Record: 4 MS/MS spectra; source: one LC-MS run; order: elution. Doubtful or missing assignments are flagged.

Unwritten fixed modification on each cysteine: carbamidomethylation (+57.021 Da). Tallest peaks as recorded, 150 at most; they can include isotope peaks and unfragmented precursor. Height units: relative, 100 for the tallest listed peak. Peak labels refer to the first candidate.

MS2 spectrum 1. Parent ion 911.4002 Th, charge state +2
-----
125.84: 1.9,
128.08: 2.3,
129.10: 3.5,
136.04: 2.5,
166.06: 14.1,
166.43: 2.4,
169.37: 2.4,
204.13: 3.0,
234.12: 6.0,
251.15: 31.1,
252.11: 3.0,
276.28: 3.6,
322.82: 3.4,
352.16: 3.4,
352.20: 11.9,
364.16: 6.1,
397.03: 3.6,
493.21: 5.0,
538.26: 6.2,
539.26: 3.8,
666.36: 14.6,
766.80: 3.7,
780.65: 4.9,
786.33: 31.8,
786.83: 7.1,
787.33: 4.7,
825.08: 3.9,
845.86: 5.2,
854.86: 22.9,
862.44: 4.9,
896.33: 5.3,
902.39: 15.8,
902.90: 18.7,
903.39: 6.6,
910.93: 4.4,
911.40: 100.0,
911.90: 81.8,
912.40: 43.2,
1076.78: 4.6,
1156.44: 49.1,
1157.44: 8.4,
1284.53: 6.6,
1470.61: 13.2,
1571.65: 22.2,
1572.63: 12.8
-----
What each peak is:
- 204.13: y2 +GK
- 364.16: y3 +C
- 493.21: y4 +E
- 896.33: y7 +QCN(+0.98)
- 1156.44: y9 +PY
- 1284.53: y10 +K
- 1470.61: y12 +GE
- 1571.65: y13 +T
- 786.33: y13++
- 854.86: y14++ +H
- 251.15: b2 +LH
- 352.20: b3 +T
- 538.26: b5 +GE
- 666.36: b6 +K
- 129.10: y1-H2O
- 845.86: y14-H2O++
- 902.39: precursor-H2O++
- 911.40: precursor++
- 539.26: b5 isotope
- 786.83: y13++ isotope
- 902.90: precursor-H2O++ isotope
- 911.90: precursor++ isotope
- 912.40: precursor++ 2nd isotope
- 1157.44: y9 isotope
Leading candidate: LHTGEKPYQCN(+0.98)ECGK 35%; alternatively LHTGEKPYQ(+0.98)CNECGK 15%; alternatively IHTGEKPYNCEECGK 10%; alternatively IHTGEKPYQ(+0.98)CNECGK 5%; alternatively other 35%

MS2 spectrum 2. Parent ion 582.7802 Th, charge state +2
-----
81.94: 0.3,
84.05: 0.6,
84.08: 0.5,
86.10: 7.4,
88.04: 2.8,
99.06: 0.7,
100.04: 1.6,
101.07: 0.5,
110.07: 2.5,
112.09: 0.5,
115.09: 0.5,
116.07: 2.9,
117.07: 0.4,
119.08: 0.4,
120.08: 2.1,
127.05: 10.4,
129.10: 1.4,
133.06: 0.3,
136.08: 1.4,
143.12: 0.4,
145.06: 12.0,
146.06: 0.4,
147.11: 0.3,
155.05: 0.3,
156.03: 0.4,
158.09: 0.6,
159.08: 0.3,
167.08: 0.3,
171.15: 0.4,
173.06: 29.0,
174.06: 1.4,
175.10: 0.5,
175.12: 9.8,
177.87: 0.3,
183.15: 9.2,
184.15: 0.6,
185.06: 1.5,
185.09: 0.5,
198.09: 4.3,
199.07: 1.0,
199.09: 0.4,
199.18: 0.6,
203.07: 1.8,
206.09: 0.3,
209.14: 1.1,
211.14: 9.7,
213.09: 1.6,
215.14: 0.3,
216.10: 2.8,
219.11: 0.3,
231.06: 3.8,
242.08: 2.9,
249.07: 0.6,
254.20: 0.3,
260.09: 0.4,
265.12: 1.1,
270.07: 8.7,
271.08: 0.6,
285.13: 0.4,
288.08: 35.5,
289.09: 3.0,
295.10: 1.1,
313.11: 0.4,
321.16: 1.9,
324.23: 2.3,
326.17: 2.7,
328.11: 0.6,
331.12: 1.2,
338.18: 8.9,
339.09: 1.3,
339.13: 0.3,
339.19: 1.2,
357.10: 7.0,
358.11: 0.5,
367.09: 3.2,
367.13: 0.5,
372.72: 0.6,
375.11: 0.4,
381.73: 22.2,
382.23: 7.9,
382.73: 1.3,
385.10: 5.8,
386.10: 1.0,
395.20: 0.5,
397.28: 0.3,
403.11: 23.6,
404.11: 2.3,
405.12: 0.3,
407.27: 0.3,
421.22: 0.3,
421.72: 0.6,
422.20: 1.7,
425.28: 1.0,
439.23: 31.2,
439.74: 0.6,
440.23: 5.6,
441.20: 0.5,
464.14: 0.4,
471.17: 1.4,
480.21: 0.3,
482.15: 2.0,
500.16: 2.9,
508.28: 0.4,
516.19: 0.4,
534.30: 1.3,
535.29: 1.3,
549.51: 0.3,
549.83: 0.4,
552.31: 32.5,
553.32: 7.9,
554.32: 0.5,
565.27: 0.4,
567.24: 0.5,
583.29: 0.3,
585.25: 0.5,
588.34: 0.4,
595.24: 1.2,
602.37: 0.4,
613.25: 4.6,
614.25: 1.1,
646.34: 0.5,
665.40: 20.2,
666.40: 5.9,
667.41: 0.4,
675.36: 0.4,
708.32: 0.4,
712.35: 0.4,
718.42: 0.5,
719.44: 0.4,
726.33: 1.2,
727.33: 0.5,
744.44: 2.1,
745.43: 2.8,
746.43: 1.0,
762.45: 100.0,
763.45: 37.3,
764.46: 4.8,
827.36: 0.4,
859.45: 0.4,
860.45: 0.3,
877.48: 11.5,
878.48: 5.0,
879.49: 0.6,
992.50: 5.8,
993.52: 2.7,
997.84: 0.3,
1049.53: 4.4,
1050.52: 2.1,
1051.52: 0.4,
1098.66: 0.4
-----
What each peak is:
- 175.12: y1 +R
- 338.18: y2 +Y
- 439.23: y3 +T
- 552.31: y4 +L
- 665.40: y5 +L
- 762.45: y6 +P
- 381.73: y6++
- 877.48: y7 +D
- 992.50: y8 +D
- 1049.53: y9 +G
- 173.06: b2 +N(+0.98)G
- 288.08: b3 +D
- 403.11: b4 +D
- 500.16: b5 +P
- 613.25: b6 +L
- 726.33: b7 +L
- 158.09: y1-NH3
- 321.16: y2-NH3
- 421.22: y3-H2O
- 422.20: y3-NH3
- 534.30: y4-H2O
- 744.44: y6-H2O
- 745.43: y6-NH3
- 372.72: y6-H2O++
- 155.05: b2-H2O
- 156.03: b2-NH3
- 270.07: b3-H2O
- 385.10: b4-H2O
- 482.15: b5-H2O
- 595.24: b6-H2O
- 708.32: b7-H2O
- 88.04: a1
- 145.06: a2
- 260.09: a3
- 375.11: a4
- 585.25: a6
- 183.15: internal PL-CO
- 185.09: internal DP-CO
- 203.07: internal DD-CO
- 211.14: internal PL
- 213.09: internal DP
- 215.14: internal LT
- 231.06: internal DD
- 265.12: internal TY
- 324.23: internal PLL
- 326.17: internal DPL
- 328.11: internal DDP
- 425.28: internal PLLT
- 441.20: internal DDPL
- 588.34: internal PLLTY
- 86.10: immonium L/I
- 112.09: immonium R-NH3
- 136.08: immonium Y
- 146.06: a2 isotope
- 174.06: b2 isotope
- 184.15: internal PL-CO isotope
- 271.08: b3-H2O isotope
- 289.09: b3 isotope
- 339.19: y2 isotope
- 382.23: y6++ isotope
- 382.73: y6++ 2nd isotope
- 386.10: b4-H2O isotope
- 404.11: b4 isotope
- 405.12: b4 2nd isotope
- 440.23: y3 isotope
- 553.32: y4 isotope
- 554.32: y4 2nd isotope
- 614.25: b6 isotope
- 666.40: y5 isotope
- 667.41: y5 2nd isotope
- 727.33: b7 isotope
- 746.43: y6-NH3 isotope
- 763.45: y6 isotope
- 764.46: y6 2nd isotope
- 878.48: y7 isotope
- 879.49: y7 2nd isotope
- 1050.52: y9 isotope
- 1051.52: y9 2nd isotope
Leading candidate: N(+0.98)GDDPLLTYR 99%

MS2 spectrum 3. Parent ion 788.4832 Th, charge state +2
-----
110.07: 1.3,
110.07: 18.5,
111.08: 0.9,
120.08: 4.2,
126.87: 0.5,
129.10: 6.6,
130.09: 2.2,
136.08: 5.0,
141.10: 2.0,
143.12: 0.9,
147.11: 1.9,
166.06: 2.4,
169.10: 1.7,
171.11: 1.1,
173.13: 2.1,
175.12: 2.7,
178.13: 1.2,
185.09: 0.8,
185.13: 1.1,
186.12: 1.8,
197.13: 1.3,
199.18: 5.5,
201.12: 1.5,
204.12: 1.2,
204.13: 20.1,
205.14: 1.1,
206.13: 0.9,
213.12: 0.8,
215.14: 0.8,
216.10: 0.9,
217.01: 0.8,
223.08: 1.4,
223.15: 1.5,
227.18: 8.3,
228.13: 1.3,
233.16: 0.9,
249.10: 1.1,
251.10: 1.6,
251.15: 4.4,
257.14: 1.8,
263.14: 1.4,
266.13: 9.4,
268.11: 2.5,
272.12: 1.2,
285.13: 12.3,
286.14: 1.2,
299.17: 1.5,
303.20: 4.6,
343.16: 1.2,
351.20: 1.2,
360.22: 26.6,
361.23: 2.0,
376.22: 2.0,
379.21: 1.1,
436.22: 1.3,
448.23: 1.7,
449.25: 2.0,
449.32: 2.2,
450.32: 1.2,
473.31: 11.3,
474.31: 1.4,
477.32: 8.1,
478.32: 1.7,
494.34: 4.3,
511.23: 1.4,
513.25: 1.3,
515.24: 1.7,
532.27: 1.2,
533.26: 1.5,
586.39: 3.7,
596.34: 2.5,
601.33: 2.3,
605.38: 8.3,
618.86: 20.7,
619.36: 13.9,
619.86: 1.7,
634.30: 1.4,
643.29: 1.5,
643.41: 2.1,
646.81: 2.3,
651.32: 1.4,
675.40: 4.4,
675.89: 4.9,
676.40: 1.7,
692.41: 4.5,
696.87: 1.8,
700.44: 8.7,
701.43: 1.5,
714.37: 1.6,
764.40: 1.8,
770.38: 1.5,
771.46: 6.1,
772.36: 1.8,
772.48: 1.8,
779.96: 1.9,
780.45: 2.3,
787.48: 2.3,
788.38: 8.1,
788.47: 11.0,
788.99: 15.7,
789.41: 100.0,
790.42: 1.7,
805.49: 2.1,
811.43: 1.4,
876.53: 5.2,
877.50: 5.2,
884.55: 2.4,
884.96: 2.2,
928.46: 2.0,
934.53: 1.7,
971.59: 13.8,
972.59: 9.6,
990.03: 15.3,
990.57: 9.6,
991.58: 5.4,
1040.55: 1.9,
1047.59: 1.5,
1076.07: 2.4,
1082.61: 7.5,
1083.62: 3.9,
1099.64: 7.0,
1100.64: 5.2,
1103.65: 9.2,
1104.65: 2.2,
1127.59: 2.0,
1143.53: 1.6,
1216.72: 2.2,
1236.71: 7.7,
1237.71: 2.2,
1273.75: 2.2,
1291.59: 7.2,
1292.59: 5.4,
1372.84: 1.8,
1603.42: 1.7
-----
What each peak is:
- 204.13: y2 +KG
- 303.20: y3 +V
- 360.22: y4 +G
- 473.31: y5 +I
- 586.39: y6 +I
- 643.41: y7 +G
- 700.44: y8 +G
- 771.46: y9 +A
- 884.55: y10 +L
- 971.59: y11 +S
- 1099.64: y12 +Q
- 1236.71: y13 +H
- 618.86: y13++
- 675.40: y14++ +I
- 227.18: b2 +LL
- 477.32: b4 +IH
- 605.38: b5 +Q
- 692.41: b6 +S
- 805.49: b7 +L
- 876.53: b8 +A
- 990.57: b10 +GG
- 1103.65: b11 +I
- 1216.72: b12 +I
- 1273.75: b13 +G
- 1372.84: b14 +V
- 186.12: y2-H2O
- 1082.61: y12-NH3
- 199.18: a2
- 449.32: a4
- 779.96: precursor-NH3++
- 143.12: internal GI-CO
- 171.11: internal GI
- 173.13: internal SL-CO
- 185.13: internal LA
- 201.12: internal SL
- 216.10: internal QS
- 223.15: internal IH-CO
- 228.13: internal GGI
- 251.15: internal IH
- 266.13: internal HQ
- 299.17: internal LAGG
- 379.21: internal IHQ
- 110.07: immonium H
- 111.08: immonium H isotope
- 205.14: y2 isotope
- 361.23: y4 isotope
- 450.32: a4 isotope
- 478.32: b4 isotope
- 619.36: y13++ isotope
- 619.86: y13++ 2nd isotope
- 675.89: y14++ isotope
- 676.40: y14++ 2nd isotope
- 972.59: y11 isotope
- 991.58: b10 isotope
- 1083.62: y12-NH3 isotope
- 1100.64: y12 isotope
- 1104.65: b11 isotope
- 1237.71: y13 isotope
Leading candidate: LLIHQSLAGGIIGVKG 99%

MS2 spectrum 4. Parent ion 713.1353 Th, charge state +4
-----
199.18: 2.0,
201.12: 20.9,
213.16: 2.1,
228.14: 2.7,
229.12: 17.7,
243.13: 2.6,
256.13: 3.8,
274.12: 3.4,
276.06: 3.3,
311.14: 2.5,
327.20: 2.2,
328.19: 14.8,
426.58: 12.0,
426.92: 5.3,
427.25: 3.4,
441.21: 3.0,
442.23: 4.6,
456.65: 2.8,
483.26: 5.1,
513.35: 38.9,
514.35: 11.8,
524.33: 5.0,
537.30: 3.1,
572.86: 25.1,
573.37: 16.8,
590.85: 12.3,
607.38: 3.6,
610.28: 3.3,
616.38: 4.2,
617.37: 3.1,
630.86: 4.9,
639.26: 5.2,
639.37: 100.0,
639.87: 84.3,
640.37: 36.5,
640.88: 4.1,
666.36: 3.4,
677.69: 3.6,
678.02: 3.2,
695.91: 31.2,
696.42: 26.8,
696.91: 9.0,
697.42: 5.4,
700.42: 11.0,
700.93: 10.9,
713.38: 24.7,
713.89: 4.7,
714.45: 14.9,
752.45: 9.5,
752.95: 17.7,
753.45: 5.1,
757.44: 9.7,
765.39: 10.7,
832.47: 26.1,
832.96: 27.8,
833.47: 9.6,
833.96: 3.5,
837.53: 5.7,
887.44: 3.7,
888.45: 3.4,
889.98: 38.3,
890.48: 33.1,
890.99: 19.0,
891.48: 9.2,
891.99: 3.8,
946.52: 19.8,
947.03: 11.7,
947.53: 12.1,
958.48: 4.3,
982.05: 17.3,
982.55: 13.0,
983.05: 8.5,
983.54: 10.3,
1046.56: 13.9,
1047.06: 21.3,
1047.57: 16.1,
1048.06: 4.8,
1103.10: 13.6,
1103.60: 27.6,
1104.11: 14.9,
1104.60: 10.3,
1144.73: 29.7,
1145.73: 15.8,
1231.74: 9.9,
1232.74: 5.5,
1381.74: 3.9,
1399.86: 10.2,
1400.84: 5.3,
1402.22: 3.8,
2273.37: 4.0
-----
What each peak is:
- 513.35: y4
- 590.85: y10++
- 639.37: y11++ +P
- 426.58: y11+++
- 695.91: y12++ +L
- 752.45: y13++ +I
- 832.47: y14++ +C
- 889.98: y15++ +D
- 946.52: y16++ +L
- 982.05: y17++ +A
- 1046.56: y18++ +E
- 1103.10: y19++ +L
- 887.44: b9
- 958.48: b10 +A
- 630.86: y11-NH3++
- 201.12: internal LD-CO
- 229.12: internal LD
- 243.13: internal LE
- 274.12: internal CI
- 276.06: internal DC
- 427.25: internal LLEA
- 442.23: internal PTDK
- 426.92: y11+++ isotope
- 514.35: y4 isotope
- 639.87: y11++ isotope
- 640.37: y11++ 2nd isotope
- 696.42: y12++ isotope
- 696.91: y12++ 2nd isotope
- 697.42: y12++ 3rd isotope
- 832.96: y14++ isotope
- 888.45: b9 isotope
- 890.48: y15++ isotope
- 890.99: y15++ 2nd isotope
- 947.03: y16++ isotope
- 947.53: y16++ 2nd isotope
- 982.55: y17++ isotope
- 983.05: y17++ 2nd isotope
- 1047.06: y18++ isotope
- 1047.57: y18++ 2nd isotope
- 1048.06: y18++ 3rd isotope
- 1103.60: y19++ isotope
- 1104.11: y19++ 2nd isotope
Leading candidate: NASGTTLLEALDCILPPTRPTDKPLR 90%

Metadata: The sample material stems from Homo sapiens. Sample conditions: run type: fraction series; strain: MHCC97H; material: cells; health: hepatocellular carcinoma; method: Q Exactive, data-dependent LC-MS/MS; fraction: fraction 18. The spectra were recorded with HCD fragmentation.